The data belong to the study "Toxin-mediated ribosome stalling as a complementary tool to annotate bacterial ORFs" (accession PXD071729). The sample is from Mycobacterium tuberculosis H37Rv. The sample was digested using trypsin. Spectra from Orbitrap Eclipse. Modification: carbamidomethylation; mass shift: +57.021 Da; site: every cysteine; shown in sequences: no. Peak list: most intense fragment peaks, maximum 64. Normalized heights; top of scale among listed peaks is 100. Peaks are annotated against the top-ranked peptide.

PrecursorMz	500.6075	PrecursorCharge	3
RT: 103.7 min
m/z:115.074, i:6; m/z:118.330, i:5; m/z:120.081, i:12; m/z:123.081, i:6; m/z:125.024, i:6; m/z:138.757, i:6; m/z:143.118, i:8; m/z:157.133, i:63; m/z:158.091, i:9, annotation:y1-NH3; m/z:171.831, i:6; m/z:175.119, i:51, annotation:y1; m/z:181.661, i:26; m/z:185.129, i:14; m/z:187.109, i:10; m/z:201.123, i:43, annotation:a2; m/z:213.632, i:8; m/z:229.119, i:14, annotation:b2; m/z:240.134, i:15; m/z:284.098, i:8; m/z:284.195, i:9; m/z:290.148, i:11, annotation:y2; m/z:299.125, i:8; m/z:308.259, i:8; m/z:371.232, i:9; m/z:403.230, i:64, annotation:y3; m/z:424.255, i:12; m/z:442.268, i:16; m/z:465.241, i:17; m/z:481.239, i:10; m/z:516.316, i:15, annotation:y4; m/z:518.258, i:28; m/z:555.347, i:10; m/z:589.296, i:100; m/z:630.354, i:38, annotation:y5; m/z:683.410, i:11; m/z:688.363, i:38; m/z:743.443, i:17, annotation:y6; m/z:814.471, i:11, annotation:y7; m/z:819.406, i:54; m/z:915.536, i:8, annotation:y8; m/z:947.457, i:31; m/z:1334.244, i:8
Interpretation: DLVEQTAINLLDR
Assignment confidence: 99%
Other contenders: none
Explained intensity: 33%
Backbone bonds with an ion: 9 of 12
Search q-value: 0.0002
Taxon: Mycobacterium tuberculosis
Neutral mass: 1498.801 Da
Order taken from the database: D1-L2, V3-Q5
Likely co-fragmented peptide: AIVSAIQMVADIDR [z=3] - 185.129 b2, 284.195 b3, 371.232 b4, 442.268 b5, 518.258 y4, 589.296 y5, 683.410 b7, 688.363 y6, 819.406 y7